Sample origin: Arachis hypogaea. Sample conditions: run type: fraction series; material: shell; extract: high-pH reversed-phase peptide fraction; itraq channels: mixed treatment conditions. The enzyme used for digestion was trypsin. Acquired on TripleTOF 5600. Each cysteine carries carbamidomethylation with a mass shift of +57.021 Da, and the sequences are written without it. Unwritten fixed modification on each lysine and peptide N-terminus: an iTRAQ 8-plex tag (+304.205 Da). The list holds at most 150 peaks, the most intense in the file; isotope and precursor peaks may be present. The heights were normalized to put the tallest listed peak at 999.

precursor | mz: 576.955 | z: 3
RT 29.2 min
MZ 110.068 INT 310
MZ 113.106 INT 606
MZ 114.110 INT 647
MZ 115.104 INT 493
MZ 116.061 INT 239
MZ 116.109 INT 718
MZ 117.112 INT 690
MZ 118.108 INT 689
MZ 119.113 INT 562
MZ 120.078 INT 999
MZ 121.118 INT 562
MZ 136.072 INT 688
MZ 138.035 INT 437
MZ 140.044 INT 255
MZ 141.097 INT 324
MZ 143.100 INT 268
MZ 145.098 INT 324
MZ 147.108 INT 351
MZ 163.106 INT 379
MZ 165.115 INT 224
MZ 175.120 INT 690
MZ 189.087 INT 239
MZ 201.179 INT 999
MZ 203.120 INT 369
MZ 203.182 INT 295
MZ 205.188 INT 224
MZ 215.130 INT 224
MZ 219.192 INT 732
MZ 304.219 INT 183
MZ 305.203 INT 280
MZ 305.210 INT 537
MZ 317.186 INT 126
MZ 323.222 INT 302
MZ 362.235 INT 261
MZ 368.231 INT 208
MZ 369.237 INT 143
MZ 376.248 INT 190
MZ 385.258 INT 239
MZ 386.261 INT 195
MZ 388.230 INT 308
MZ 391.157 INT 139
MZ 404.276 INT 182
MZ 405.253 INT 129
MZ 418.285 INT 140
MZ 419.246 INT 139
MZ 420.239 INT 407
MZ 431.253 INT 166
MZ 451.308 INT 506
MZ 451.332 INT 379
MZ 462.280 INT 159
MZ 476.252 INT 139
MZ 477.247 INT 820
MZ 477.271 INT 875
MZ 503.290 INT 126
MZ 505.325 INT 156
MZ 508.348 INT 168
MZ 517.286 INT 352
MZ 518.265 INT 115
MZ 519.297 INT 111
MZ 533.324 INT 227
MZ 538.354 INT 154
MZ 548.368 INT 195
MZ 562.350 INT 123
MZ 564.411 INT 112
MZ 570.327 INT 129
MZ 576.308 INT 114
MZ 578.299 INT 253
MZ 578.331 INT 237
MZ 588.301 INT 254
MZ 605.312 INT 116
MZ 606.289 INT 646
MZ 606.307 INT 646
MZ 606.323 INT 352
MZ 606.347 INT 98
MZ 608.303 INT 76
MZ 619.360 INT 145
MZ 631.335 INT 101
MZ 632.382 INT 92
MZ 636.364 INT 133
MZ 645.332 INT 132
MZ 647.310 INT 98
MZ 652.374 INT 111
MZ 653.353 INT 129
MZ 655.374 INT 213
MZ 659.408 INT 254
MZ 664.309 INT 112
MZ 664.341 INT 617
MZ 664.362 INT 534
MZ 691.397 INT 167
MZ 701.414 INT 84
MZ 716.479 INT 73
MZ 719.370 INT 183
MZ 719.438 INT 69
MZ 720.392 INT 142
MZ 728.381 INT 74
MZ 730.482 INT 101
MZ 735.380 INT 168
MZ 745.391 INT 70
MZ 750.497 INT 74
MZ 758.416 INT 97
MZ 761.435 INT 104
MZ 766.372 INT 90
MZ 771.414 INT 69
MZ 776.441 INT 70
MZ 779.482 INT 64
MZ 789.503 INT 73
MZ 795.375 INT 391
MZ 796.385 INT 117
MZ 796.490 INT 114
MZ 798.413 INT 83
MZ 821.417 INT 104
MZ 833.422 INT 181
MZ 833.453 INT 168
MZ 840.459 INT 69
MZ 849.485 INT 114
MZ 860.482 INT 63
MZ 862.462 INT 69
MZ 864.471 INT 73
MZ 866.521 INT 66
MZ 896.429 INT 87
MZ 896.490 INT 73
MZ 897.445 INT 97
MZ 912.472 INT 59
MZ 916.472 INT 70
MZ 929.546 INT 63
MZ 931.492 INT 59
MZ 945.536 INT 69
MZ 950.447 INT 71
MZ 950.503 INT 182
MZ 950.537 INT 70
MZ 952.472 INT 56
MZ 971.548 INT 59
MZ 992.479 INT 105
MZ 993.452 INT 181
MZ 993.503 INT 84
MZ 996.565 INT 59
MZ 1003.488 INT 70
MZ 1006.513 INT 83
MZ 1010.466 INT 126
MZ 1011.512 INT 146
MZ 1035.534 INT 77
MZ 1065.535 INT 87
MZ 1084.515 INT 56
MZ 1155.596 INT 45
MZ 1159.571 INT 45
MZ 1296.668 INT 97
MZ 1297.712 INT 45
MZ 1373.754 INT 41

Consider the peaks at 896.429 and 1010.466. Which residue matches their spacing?
The spacing comes out at 114.037. That corresponds to asparagine (N), residue mass 114.043.

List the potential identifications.
GDEINTMFENVR
How sure: 0.99

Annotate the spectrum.
113.106 is reporter ion; 114.110 is reporter ion; 115.104 is reporter ion; 116.109 is reporter ion; 117.112 is reporter ion; 118.108 is reporter ion; 119.113 is reporter ion; 121.118 is reporter ion; 175.120 is y1; 362.235 is b1; 388.230 is y3; 588.301 is b3-18; 606.307 is b3; 647.310 is y5-17; 664.341 is y5; 795.375 is y6; 796.385 is y6 13C; 833.422 is b5; 896.429 is y7; 916.472 is b6-18; 992.479 is y8-18; 993.452 is y8-17; 1010.466 is y8; 1065.535 is b7